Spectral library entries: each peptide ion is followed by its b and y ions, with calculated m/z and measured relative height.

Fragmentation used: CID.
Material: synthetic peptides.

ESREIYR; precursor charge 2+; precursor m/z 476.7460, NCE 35
175.1190 : 12 <y1>
217.0819 : 7 <b2>
308.1585 : 1 <b5(2+)>
338.1823 : 9 <y2>
368.7086 : 6 <y5(2+)>
373.1830 : 3 <b3>
412.2247 : 100 <y6(2+)>
451.2664 : 8 <y3>
502.2256 : 3 <b4>
580.3090 : 9 <y4>
615.3097 : 4 <b5>
736.4100 : 10 <y5>
778.3730 : 16 <b6>
823.4421 : 2 <y6>

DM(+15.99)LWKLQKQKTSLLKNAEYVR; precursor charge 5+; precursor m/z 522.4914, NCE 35
175.1190 : 11 <y1>
219.1290 : 2 <y3(2+)>
263.0696 : 26 <b2>
274.1874 : 7 <y2>
319.1689 : 2 <y5(2+)>
331.5223 : 2 <y8(3+)>
345.6676 : 3 <b5(2+)>
353.8600 : 4 <b8(3+)>
369.2170 : 7 <y9(3+)>
376.1537 : 16 <b3>
376.1903 : 16 <y6(2+)>
396.5462 : 3 <b9(3+)>
398.2277 : 5 <y10(3+)>
402.2097 : 9 <b6(2+)>
437.2507 : 48 <y3>
439.2445 : 12 <b10(3+)>
440.2378 : 20 <y7(2+)>
466.2390 : 19 <b7(2+)>
474.6086 : 17 <y12(3+)>
496.7798 : 53 <y8(2+)>
501.9378 : 48 <b12(3+)>
517.2947 : 1 <y13(3+)>
530.2864 : 8 <b8(2+)>
539.6324 : 13 <b13(3+)>
553.3218 : 37 <y9(2+)>
559.9930 : 100 <y14(3+)>
562.2330 : 11 <b4>
566.2933 : 23 <y4>
577.3271 : 26 <b14(3+)>
594.3157 : 19 <b9(2+)>
596.8379 : 71 <y10(2+)>
602.6793 : 28 <y15(3+)>
620.0255 : 59 <b15(3+)>
637.3304 : 27 <y5>
640.3740 : 38 <y16(3+)>
647.3617 : 28 <y11(2+)>
658.3632 : 67 <b10(2+)>
681.7188 : 6 <b17(3+)>
683.0723 : 39 <y17(3+)>
690.3279 : 14 <b5>
708.8870 : 6 <b11(2+)>
711.4092 : 7 <y12(2+)>
724.7330 : 6 <b18(3+)>
745.0987 : 9 <y18(3+)>
751.3734 : 21 <y6>
752.4030 : 9 <b12(2+)>
775.4385 : 3 <y13(2+)>
779.0875 : 4 <b19(3+)>
782.7934 : 3 <y19(3+)>
803.4120 : 3 <b6>
812.1103 : 3 <b20(3+)>
831.8052 : 1 <y20(3+)>
839.4860 : 3 <y14(2+)>
865.4871 : 6 <b14(2+)>
879.4683 : 4 <y7>
929.5346 : 2 <b15(2+)>
931.4706 : 2 <b7>
986.5560 : 1 <b16(2+)>
992.5524 : 1 <y8>
1059.5656 : 1 <b8>
1086.5959 : 1 <b18(2+)>
1187.6241 : 1 <b9>
1192.6685 : 1 <y10>
1315.7191 : 1 <b10>

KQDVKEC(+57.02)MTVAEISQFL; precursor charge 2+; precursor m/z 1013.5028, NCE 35
372.1878 : 9 <b3>
407.2289 : 3 <y3>
471.2562 : 11 <b4>
494.2609 : 10 <y4>
510.2361 : 2 <b8(2+)>
560.7599 : 1 <b9(2+)>
599.3511 : 7 <b5>
607.3450 : 8 <y5>
610.2941 : 9 <b10(2+)>
710.3340 : 17 <b12(2+)>
728.3937 : 6 <b6>
736.3876 : 7 <y6>
778.3784 : 1 <y13(2+)>
807.4247 : 11 <y7>
810.3920 : 12 <b14(2+)>
874.4213 : 54 <b15(2+)>
885.4260 : 2 <y15(2+)>
888.4244 : 9 <b7>
906.4931 : 5 <y8>
947.9555 : 100 <b16(2+)>
949.4553 : 16 <y16(2+)>
1019.4648 : 5 <b8>
1120.5126 : 16 <b9>
1138.5813 : 1 <y10>
1219.5809 : 67 <b10>
1290.6180 : 35 <b11>
1298.6119 : 4 <y11>
1419.6606 : 38 <b12>
1427.6545 : 2 <y12>
1532.7448 : 51 <b13>
1555.7495 : 9 <y13>
1619.7767 : 12 <b14>
1654.8179 : 16 <y14>
1747.8353 : 1 <b15>
1769.8448 : 7 <y15>
1897.9034 : 1 <y16>

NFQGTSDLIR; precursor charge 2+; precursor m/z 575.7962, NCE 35
175.1190 : 7 <y1>
262.1186 : 25 <b2>
288.2030 : 7 <y2>
381.2112 : 1 <y7(2+)>
390.1772 : 32 <b3>
401.2871 : 4 <y3>
445.2405 : 25 <y8(2+)>
447.1987 : 7 <b4>
516.3140 : 8 <y4>
518.7747 : 18 <y9(2+)>
548.2463 : 9 <b5>
603.3461 : 19 <y5>
635.2784 : 2 <b6>
704.3937 : 12 <y6>
750.3053 : 2 <b7>
761.4152 : 100 <y7>
863.3893 : 2 <b8>
889.4738 : 83 <y8>
976.4734 : 12 <b9>
1036.5422 : 1 <y9>

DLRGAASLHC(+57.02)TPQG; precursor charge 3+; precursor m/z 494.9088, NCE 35
193.1133 : 1 <b3(2+)>
204.0979 : 1 <y2>
229.1183 : 2 <b2>
257.1426 : 1 <b5(2+)>
301.1506 : 8 <y3>
336.1772 : 1 <b7(2+)>
350.1476 : 1 <y6(2+)>
385.2194 : 3 <b3>
402.1983 : 2 <y4>
442.2408 : 5 <b4>
450.2056 : 4 <y8(2+)>
461.2487 : 16 <b9(2+)>
485.7242 : 33 <y9(2+)>
513.2780 : 1 <b5>
521.2427 : 1 <y10(2+)>
541.2640 : 2 <b10(2+)>
562.2290 : 2 <y5>
584.3151 : 2 <b6>
591.7878 : 100 <b11(2+)>
640.3142 : 6 <b12(2+)>
671.3471 : 1 <b7>
684.3461 : 2 <y13(2+)>
699.2879 : 1 <y6>
704.3435 : 9 <b13(2+)>
784.4312 : 5 <b8>
812.3719 : 1 <y7>
899.4040 : 1 <y8>
921.4901 : 1 <b9>
970.4411 : 1 <y9>
1182.5684 : 1 <b11>

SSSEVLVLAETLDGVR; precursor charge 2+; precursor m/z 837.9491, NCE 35
274.1874 : 3 <y2>
331.2088 : 32 <y3>
391.1460 : 2 <b4>
430.7273 : 1 <y8(2+)>
446.2358 : 51 <y4>
487.2693 : 1 <y9(2+)>
490.2144 : 7 <b5>
559.3198 : 35 <y5>
593.3455 : 1 <y11(2+)>
603.2985 : 10 <b6>
642.8797 : 6 <y12(2+)>
660.3675 : 48 <y6>
702.3668 : 42 <b7>
707.4010 : 1 <y13(2+)>
789.4101 : 71 <y7>
794.4330 : 3 <y15(2+)>
815.4509 : 50 <b8>
860.4472 : 100 <y8>
886.4880 : 32 <b9>
973.5313 : 80 <y9>
1015.5306 : 30 <b10>
1072.5997 : 29 <y10>
1116.5782 : 26 <b11>
1185.6837 : 23 <y11>
1229.6624 : 21 <b12>
1284.7522 : 3 <y12>
1344.6893 : 20 <b13>
1401.7108 : 5 <b14>
1413.7948 : 1 <y13>
1500.7792 : 45 <b15>
1500.8268 : 45 <y14>

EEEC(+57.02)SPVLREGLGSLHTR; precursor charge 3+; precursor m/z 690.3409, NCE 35
207.1164 : 3 <y3(2+)>
259.0925 : 7 <b2>
276.1666 : 7 <y2>
307.1745 : 27 <y5(2+)>
335.6852 : 14 <y6(2+)>
388.1351 : 4 <b3>
392.2272 : 13 <y7(2+)>
413.2256 : 18 <y3>
420.7379 : 8 <y8(2+)>
485.2592 : 4 <y9(2+)>
526.3096 : 39 <y4>
548.1657 : 10 <b4>
550.7557 : 8 <b9(2+)>
563.3098 : 21 <y10(2+)>
613.3416 : 26 <y5>
615.2770 : 22 <b10(2+)>
619.8518 : 72 <y11(2+)>
635.1978 : 15 <b5>
669.3860 : 33 <y12(2+)>
670.3631 : 62 <y6>
717.9124 : 100 <y13(2+)>
728.8405 : 8 <b13(2+)>
761.4285 : 79 <y14(2+)>
772.3565 : 5 <b14(2+)>
783.4471 : 9 <y7>
831.3189 : 6 <b7>
840.4686 : 11 <y8>
841.4438 : 39 <y15(2+)>
897.4280 : 21 <b16(2+)>
905.9651 : 45 <y16(2+)>
944.4030 : 35 <b8>
947.9518 : 4 <b17(2+)>
969.5112 : 6 <y9>
970.4863 : 7 <y17(2+)>
1125.6123 : 1 <y10>
1229.5466 : 1 <b10>
1399.6522 : 1 <b12>

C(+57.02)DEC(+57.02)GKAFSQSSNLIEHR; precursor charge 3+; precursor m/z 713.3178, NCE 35
276.0649 : 17 <b2>
312.1779 : 53 <y2>
334.1979 : 2 <y5(2+)>
375.6309 : 7 <b6(2+)>
391.2194 : 12 <y6(2+)>
405.1075 : 21 <b3>
441.2205 : 65 <y3>
478.2514 : 20 <y8(2+)>
528.1997 : 26 <b9(2+)>
542.2807 : 14 <y9(2+)>
554.3045 : 100 <y4>
565.1381 : 21 <b4>
585.7968 : 18 <y10(2+)>
592.2290 : 43 <b10(2+)>
622.1595 : 44 <b5>
635.7450 : 6 <b11(2+)>
659.3309 : 40 <y11(2+)>
694.8495 : 59 <y12(2+)>
736.2825 : 5 <b13(2+)>
750.2545 : 16 <b6>
781.4315 : 59 <y6>
787.4077 : 35 <y14(2+)>
792.8245 : 25 <b14(2+)>
821.2916 : 68 <b7>
849.3665 : 18 <b15(2+)>
868.4636 : 67 <y7>
913.8878 : 5 <b16(2+)>
931.9443 : 48 <y16(2+)>
968.3600 : 33 <b8>
982.4173 : 25 <b17(2+)>
989.4578 : 16 <y17(2+)>
1055.3921 : 33 <b9>
1083.5542 : 19 <y9>
1170.5862 : 12 <y10>
1183.4507 : 14 <b10>
1270.4827 : 11 <b11>
1317.6545 : 1 <y11>
1357.5148 : 2 <b12>

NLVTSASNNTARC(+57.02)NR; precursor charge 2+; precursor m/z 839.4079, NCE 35
228.1343 : 1 <b2>
289.1619 : 13 <y2>
327.2027 : 90 <b3>
428.2504 : 26 <b4>
446.2143 : 10 <y7(2+)>
449.1925 : 89 <y3>
503.2358 : 17 <y8(2+)>
515.2824 : 7 <b5>
546.7518 : 26 <y9(2+)>
582.2703 : 41 <y10(2+)>
586.3195 : 14 <b6>
605.2936 : 13 <y4>
615.3153 : 4 <b12(2+)>
625.7864 : 66 <y11(2+)>
673.3515 : 10 <b7>
676.3102 : 99 <y12(2+)>
676.3307 : 99 <y5>
695.3306 : 8 <b13(2+)>
725.8444 : 64 <y13(2+)>
752.3521 : 7 <b14(2+)>
777.3784 : 39 <y6>
782.3865 : 51 <y14(2+)>
787.3945 : 35 <b8>
891.4214 : 19 <y7>
901.4374 : 10 <b9>
1002.4850 : 11 <b10>
1005.4643 : 11 <y8>
1073.5222 : 6 <b11>
1092.4963 : 21 <y9>
1163.5334 : 11 <y10>
1229.6233 : 87 <b12>
1250.5654 : 11 <y11>
1351.6132 : 21 <y12>
1389.6539 : 23 <b13>
1450.6815 : 4 <y13>
1503.6969 : 100 <b14>

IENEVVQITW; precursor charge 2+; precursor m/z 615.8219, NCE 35
205.0972 : 21 <y1>
243.1339 : 4 <b2>
306.1448 : 17 <y2>
357.1768 : 1 <b3>
419.2289 : 9 <y3>
486.2195 : 5 <b4>
547.2875 : 100 <y4>
585.2878 : 30 <b5>
646.3559 : 28 <y5>
684.3563 : 99 <b6>
745.4243 : 4 <y6>
812.4149 : 11 <b7>
874.4669 : 1 <y7>
925.4989 : 19 <b8>
988.5098 : 3 <y8>
1026.5466 : 34 <b9>
1117.5524 : 1 <y9>

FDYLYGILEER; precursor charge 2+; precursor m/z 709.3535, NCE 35
263.1026 : 4 <b2>
304.1616 : 8 <y2>
330.1898 : 1 <y5(2+)>
426.1660 : 32 <b3>
433.2041 : 23 <y3>
440.2322 : 5 <y7(2+)>
496.7742 : 3 <y8(2+)>
539.2500 : 23 <b4>
546.2882 : 45 <y4>
578.3058 : 20 <y9(2+)>
635.8193 : 6 <y10(2+)>
659.3723 : 14 <y5>
702.3134 : 13 <b5>
716.3937 : 68 <y6>
759.3348 : 8 <b6>
872.4189 : 31 <b7>
879.4570 : 100 <y7>
985.5029 : 19 <b8>
992.5411 : 22 <y8>
1114.5455 : 9 <b9>
1155.6045 : 15 <y9>
1243.5881 : 6 <b10>
1270.6313 : 4 <y10>

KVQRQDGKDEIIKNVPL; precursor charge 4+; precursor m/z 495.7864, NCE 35
214.1345 : 1 <b5(3+)>
228.1707 : 1 <b2>
229.1547 : 24 <y2>
252.4768 : 1 <b6(3+)>
256.6688 : 1 <b4(2+)>
271.4839 : 1 <b7(3+)>
285.6841 : 1 <y5(2+)>
314.1823 : 1 <b8(3+)>
320.6981 : 1 <b5(2+)>
328.2231 : 1 <y3>
342.2262 : 3 <y6(2+)>
352.5246 : 1 <b9(3+)>
356.2292 : 1 <b3>
378.2116 : 3 <b6(2+)>
390.2361 : 1 <y10(3+)>
395.5388 : 1 <b10(3+)>
398.7682 : 1 <y7(2+)>
406.7223 : 1 <b7(2+)>
409.2432 : 1 <y11(3+)>
433.2335 : 7 <b11(3+)>
447.5855 : 5 <y12(3+)>
463.2895 : 51 <y8(2+)>
470.7698 : 5 <b8(2+)>
470.9282 : 5 <b12(3+)>
490.2717 : 1 <y13(3+)>
512.3303 : 1 <b4>
513.6265 : 2 <b13(3+)>
520.8030 : 1 <y9(2+)>
528.2833 : 5 <b9(2+)>
542.3054 : 1 <y14(3+)>
551.6408 : 5 <b14(3+)>
570.3610 : 9 <y5>
584.8505 : 100 <y10(2+)>
584.9916 : 100 <y15(3+)>
592.8046 : 3 <b10(2+)>
613.3611 : 2 <y11(2+)>
617.0145 : 6 <b16(3+)>
618.0144 : 10 <y16(3+)>
640.3889 : 2 <b5>
649.3466 : 7 <b11(2+)>
683.4450 : 7 <y6>
705.8886 : 8 <b12(2+)>
734.9039 : 1 <y13(2+)>
755.4158 : 2 <b6>
769.9361 : 9 <b13(2+)>
796.5291 : 1 <y7>
812.4373 : 6 <b7>
812.9545 : 6 <y14(2+)>
826.9576 : 1 <b14(2+)>
876.4918 : 1 <b15(2+)>
876.9838 : 1 <y15(2+)>
925.5717 : 1 <y8>
926.5180 : 1 <y16(2+)>
940.5323 : 1 <b8>
1040.5986 : 1 <y9>
1055.5592 : 1 <b9>
1297.6859 : 1 <b11>
1410.7699 : 1 <b12>